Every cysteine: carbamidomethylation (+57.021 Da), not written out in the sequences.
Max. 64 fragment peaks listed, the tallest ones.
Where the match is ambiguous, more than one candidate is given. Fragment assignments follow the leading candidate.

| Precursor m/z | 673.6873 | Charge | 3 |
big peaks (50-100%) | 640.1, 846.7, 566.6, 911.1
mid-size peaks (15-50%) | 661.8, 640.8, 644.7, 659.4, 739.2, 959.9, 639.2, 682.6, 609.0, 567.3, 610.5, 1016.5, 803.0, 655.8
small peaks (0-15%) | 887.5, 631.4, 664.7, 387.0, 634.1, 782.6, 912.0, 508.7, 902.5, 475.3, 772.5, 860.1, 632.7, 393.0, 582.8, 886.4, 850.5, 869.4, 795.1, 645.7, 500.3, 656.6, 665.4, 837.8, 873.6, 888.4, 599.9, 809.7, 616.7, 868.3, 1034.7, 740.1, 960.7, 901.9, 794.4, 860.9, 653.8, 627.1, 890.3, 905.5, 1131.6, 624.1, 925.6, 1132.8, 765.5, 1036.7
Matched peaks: y5 659.4 | y6 772.5 | y6++ 387.0 | y7 887.5 | y8 1016.5 | y8++ 508.7 | y10++ 609.0 | y11++ 682.6 | y12++ 739.2 | y13++ 803.0 | y14++ 846.7 | y15++ 911.1 | y16+++ 640.1 | b8 890.3 | b10++ 566.6 | y10-H2O++ 599.9 | y7 13C 888.4
Likeliest peptide: TPESQLFSIEDIQEVRK (prob. 0.99)
Backbone bonds with an ion: 12 of 16; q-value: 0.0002; Neutral mass: 2018.040 Da; Order not shown by the fragments: Q13-K17

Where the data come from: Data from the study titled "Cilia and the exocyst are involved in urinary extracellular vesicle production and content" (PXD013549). Sample species: Canis lupus familiaris. The sample: strain: MDCK; material: extracellular vesicles from conditioned medium; medium: MEM with 5% exosome-depleted FBS; extract: ultracentrifugation pellet, tryptic digest. The protein sample was treated with trypsin for digestion. Run on LTQ Orbitrap Elite. Fragments were measured at unit resolution, so match them within 0.5 m/z.